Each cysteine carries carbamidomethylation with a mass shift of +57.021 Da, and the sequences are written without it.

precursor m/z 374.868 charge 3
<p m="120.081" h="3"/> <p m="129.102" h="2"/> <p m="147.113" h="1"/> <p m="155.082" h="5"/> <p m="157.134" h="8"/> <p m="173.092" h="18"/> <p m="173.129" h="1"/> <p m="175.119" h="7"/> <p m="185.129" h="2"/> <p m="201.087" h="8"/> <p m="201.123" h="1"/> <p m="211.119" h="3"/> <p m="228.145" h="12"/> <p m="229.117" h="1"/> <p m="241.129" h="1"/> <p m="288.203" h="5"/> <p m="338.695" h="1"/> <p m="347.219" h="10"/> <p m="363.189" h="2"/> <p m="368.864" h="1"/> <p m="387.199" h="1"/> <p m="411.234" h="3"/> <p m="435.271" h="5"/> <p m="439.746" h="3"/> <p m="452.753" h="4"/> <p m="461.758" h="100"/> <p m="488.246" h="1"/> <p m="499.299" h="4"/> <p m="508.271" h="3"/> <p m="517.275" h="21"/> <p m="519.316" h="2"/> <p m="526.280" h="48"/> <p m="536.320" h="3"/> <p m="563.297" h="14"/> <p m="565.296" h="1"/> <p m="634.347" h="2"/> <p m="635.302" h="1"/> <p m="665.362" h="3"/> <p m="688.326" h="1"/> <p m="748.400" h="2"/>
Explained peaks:
y7^2	461.758
y8^2	526.280
y8-H2O^2	517.275
a2	173.092
b2	201.087
y1	175.119
y2	288.203
y3	435.271
y7-H2O^2	452.753
imm. F	120.081
y6^2	411.234
y5	665.362
y4	536.320
internal TRET	488.246
b6	688.326
internal ETR	387.199
precursor-H2O^3	368.864
Proposed sequence: AETRETFLR (prob. 99%)
Modifications: none; Calculated mass: 1121.5829 Da; Matched intensity: 73%; Bonds covered: 8 of 8; Measured neutral mass: 1121.582 Da

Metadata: Ions fragmented via HCD. Material: synthetic peptides.